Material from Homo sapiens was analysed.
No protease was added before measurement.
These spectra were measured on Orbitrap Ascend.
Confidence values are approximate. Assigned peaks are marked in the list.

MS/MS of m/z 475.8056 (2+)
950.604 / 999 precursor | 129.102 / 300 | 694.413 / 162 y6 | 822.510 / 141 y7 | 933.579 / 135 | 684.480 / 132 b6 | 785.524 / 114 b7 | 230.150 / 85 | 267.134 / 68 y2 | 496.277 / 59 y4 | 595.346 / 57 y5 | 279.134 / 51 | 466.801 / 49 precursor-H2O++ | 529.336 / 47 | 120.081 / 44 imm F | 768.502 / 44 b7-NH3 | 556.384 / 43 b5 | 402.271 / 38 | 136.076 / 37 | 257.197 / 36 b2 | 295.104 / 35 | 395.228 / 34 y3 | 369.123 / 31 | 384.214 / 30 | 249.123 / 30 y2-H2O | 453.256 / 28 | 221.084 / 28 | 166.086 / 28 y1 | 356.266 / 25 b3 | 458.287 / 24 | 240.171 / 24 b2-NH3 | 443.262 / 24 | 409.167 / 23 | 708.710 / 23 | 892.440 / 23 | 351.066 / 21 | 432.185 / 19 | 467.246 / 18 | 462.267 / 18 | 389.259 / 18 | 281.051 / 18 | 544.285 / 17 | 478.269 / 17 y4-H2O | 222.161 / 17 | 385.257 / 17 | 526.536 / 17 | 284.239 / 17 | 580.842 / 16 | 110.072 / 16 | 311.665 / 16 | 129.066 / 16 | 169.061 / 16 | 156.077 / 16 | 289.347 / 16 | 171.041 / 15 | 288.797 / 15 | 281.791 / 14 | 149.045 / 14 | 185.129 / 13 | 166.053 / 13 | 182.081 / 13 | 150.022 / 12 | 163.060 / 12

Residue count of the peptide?
Residues: 8.

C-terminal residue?
Phenylalanine, i.e. F.

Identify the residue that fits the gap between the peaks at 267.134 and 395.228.
Here the gap is 128.094, a match for lysine (K) with its residue mass of 128.095.

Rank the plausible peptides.
* KKVVTKTF 99%

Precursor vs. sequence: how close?
Referenced to the computed m/z of 475.8053, the error is +0.6 ppm.

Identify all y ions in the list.
y1, y2, y3, y4, y5, y6 and y7.